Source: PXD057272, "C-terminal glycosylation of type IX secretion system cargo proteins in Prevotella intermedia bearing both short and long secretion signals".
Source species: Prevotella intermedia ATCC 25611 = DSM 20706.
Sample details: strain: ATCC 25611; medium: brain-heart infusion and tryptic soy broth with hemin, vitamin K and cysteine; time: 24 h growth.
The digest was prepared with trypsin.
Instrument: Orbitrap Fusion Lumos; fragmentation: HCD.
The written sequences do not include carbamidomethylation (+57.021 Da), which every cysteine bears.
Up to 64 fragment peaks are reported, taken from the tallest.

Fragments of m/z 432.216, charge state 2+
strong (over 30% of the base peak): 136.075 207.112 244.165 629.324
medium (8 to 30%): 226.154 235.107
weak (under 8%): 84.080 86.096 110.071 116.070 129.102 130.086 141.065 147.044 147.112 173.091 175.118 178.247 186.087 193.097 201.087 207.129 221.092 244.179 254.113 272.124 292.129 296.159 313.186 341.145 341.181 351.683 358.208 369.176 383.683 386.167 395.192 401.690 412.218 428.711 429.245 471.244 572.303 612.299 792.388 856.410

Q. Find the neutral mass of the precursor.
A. Subtract 1.00728 from the m/z and multiply the result by 2: 862.417 Da.

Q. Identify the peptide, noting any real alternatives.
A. AYGE[Methyl]ANPK
Est. probability: 90%

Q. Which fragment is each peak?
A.
147.112: y_1
244.165: y_2
358.208: y_3
429.245: y_4
572.303: y_5
629.324: y_6
792.388: y_7
235.107: b_2
292.129: b_3
129.102: y_1-H2O
130.086: y_1-NH3
226.154: y_2-H2O
341.181: y_3-NH3
412.218: y_4-NH3
612.299: y_6-NH3
207.112: a_2
173.091: int(GE[Methyl]-CO)
186.087: int(AN)
193.097: int(YG-CO)
201.087: int(GE[Methyl])
221.092: int(YG)
254.113: int(GE[Methyl]A-H2O)
272.124: int(GE[Methyl]A)
386.167: int(GE[Methyl]AN)
84.080: immonium K-NH3
136.075: immonium Y

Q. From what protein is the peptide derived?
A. Interpain A (pin0048, A9J7N5), residues 676 to 683 (other genes whose proteins hold it: 14).